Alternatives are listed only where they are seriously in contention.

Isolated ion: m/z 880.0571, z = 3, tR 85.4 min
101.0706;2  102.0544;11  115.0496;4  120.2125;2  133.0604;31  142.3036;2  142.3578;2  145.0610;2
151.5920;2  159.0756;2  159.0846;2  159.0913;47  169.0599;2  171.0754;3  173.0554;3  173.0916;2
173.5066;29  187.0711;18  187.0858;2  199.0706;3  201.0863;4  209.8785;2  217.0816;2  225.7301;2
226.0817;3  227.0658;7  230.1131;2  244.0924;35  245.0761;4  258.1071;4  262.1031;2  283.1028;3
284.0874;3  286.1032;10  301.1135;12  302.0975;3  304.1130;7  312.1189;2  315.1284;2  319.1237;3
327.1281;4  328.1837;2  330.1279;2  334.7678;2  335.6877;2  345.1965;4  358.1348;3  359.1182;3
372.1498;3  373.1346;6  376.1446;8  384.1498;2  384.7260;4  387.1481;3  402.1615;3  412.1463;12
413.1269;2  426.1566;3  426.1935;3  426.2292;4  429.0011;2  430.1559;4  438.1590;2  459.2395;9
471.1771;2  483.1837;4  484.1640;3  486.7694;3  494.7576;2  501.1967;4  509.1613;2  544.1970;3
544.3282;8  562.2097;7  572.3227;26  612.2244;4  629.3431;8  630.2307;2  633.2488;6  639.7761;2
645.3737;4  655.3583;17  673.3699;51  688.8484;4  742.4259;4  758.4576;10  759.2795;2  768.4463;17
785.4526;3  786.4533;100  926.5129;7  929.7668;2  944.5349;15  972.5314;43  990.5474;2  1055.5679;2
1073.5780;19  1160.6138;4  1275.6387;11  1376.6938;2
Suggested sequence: [+229.1629]-DNLTLWTSDTQGDEAEAGEGGEN - 99%
Modifications: a TMT 6/10/11-plex tag on the N-terminus
Formula: C105[13C]4H165N28[15N]O47
Calculated monoisotopic mass: 2637.1517 Da
Mass error: -0.9 ppm
Matched intensity: 78%
Cleavages seen: 16 of 22
Species: Homo sapiens
Order not fixed by the main ion series: Q11-E16, G18-E19
What each peak is: 101.0706 [imm Q]; 102.0544 [imm E]; 115.0496 [y1-18]; 133.0604 [y1]; 145.0610 [internal-GD-28]; 159.0756 [internal-GE-28]; 159.0913 [imm W]; 169.0599 [internal-GE-18]; 173.0554 [internal-GD]; 173.0916 [internal-EA-28]; 187.0711 [internal-GE]; 199.0706 [internal-DT-18]; 201.0863 [internal-EA]; 217.0816 [internal-DT]; 230.1131 [internal-TQ]; 244.0924 [y2-18]; 245.0761 [y2-17]; 258.1071 [internal-EAG]; 262.1031 [y2]; 286.1032 [internal-TSD-18]; 301.1135 [y3-18]; 302.0975 [y3-17]; 304.1130 [internal-TSD]; 312.1189 [internal-EAE-18]; 315.1284 [internal-AGEG]; 319.1237 [y3]; 330.1279 [internal-EAE]; 345.1965 [b1]; 358.1348 [y4-18]; 359.1182 [y4-17]; 373.1346 [internal-GDEA]; 376.1446 [y4]; 387.1481 [internal-EAGE]; 402.1615 [internal-DTQG]; 430.1559 [internal-QGDE]; 459.2395 [b2]; 544.1970 [y6-18]; 544.3282 [a3]; 562.2097 [y6]; 572.3227 [b3]; 633.2488 [y7]; 645.3737 [a4]; 655.3583 [b4-18]; 673.3699 [b4]; 758.4576 [a5]; 768.4463 [b5-18]; 786.4533 [b5]; 944.5349 [a6]; 972.5314 [b6]; 1055.5679 [b7-18]; 1073.5780 [b7]; 1160.6138 [b8]; 1275.6387 [b9]; 1376.6938 [b10]

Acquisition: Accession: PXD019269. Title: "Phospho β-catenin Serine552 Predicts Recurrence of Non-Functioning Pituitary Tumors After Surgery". The sample comes from Homo sapiens. The peptides result from digestion with trypsin. Measured on LTQ Orbitrap (HCD).